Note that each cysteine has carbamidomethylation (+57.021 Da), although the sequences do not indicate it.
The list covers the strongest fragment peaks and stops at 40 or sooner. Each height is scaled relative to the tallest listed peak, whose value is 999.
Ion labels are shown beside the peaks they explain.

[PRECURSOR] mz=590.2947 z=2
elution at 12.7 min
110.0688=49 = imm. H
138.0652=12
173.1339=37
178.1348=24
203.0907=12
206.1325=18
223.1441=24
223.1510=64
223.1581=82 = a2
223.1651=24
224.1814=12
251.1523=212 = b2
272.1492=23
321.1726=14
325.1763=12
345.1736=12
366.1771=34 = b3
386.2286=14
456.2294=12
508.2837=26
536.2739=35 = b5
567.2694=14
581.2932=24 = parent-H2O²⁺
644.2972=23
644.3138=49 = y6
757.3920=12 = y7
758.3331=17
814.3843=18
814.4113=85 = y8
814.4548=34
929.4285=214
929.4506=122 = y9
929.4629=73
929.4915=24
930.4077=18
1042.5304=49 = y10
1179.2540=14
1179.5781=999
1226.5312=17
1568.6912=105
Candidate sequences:
1) HIDGIGSNNPR, 0.99
Theoretical neutral mass: 1178.5792 Da
Mass error: -3.7 ppm
Matched intensity: 28%
Bonds covered: 5 of 10
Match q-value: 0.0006

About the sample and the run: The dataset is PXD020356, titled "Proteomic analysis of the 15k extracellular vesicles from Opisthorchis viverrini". The sample is from Opisthorchis viverrini. Proteins were digested with trypsin. Instrument used: TripleTOF 6600.